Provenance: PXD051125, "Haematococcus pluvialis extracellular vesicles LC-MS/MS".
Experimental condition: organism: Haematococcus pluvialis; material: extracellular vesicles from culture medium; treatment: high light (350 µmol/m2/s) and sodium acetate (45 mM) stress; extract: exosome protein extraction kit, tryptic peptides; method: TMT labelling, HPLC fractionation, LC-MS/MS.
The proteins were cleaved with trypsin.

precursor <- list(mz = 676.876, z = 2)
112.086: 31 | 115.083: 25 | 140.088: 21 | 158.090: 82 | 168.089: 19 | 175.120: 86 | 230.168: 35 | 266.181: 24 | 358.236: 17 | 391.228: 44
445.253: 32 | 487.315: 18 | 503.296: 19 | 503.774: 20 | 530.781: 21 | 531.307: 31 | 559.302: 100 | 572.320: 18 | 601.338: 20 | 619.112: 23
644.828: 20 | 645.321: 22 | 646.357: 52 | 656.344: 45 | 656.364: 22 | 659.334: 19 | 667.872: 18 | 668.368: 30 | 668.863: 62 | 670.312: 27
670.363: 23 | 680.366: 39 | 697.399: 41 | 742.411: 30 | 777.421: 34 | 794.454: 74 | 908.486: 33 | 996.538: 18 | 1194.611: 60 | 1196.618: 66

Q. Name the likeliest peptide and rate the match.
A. [TMT6plex]-GASNPPPVGATR, probability 98%

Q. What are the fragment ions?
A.
ion	m/z
b4	559.302
y1	175.120
y1-NH3	158.090
y8	794.454
y7	697.399
y7-NH3	680.366
cleaved tag	230.168
y8-NH3	777.421
y9	908.486
b3	445.253
imm(R-NH3)	112.086
a4	531.307
precursor-NH3^2	668.368
b5	656.364
y5	503.296
precursor-H2O^2	667.872
b2	358.236